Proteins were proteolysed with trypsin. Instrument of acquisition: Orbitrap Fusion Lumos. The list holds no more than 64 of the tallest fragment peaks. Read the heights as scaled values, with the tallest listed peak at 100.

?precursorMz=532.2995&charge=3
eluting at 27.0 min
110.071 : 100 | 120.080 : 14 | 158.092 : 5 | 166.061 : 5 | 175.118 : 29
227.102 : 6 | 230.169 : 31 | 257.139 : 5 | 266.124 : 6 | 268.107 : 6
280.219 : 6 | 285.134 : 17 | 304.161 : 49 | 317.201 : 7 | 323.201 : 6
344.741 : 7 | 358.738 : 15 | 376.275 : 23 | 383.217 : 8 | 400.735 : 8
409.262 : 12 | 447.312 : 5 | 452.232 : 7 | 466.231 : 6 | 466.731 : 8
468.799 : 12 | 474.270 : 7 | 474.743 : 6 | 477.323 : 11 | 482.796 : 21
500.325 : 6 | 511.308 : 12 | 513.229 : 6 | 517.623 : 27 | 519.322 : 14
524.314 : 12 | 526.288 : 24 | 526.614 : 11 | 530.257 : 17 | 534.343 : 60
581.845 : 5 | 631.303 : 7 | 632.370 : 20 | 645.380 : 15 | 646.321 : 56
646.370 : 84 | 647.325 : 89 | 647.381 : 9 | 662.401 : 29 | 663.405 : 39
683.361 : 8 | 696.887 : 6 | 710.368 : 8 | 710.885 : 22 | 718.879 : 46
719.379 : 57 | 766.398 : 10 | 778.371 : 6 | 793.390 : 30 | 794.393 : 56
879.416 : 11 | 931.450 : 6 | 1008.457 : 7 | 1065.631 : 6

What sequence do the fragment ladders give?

Precursor neutral mass is 1593.877 Da (m/z 532.2995, charge state 3+).

y series, C-terminal residue first, counted from water plus a proton (19.018):
y1 175.118: +156.100 = R
y2 304.161: +129.043 = E
y4 530.257: +226.096 = tentatively E + P, order unknown
y5 631.303: +101.046 = T
y6 778.371: +147.068 = F
y7 879.416: +101.045 = T
y8 1008.457: +129.041 = E
Delta (MH+ - last y): 586.43 = K(+229.16) with the terminal +229.16

Result: [+229.1629]-K[+229.1629]ETFT[gap 226.096]ER, incomplete where a mass is shown.

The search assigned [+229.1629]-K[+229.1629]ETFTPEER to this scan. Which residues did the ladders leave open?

PE accounts for the 226.096 gap (calc. 226.095).
Calculated mass 1593.877 Da; observed 1593.877 Da.

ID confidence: 99%
Peak annotations: y1 175.118 | y2 304.161 | y4 530.257 | y5 631.303 | y6 778.371 | y7 879.416 | y8 1008.457 | b2²⁺ 358.738 | b3²⁺ 409.262 | b4²⁺ 482.796 | b5 1065.631 | b6²⁺ 581.845 | b7²⁺ 646.370 | b8²⁺ 710.885 | y1-NH3 158.092 | y4-NH3 513.229 | b5-H2O²⁺ 524.314 | imm. F 120.080 | cleaved tag 230.169
Likely also present: [+229.1629]-SVDDFHQGTK[+229.1629]/3 at m/z 531.29, with y1 376.275 | y2 477.323 | y3 534.343 | b4 646.321 | y4 662.401 | b5 793.390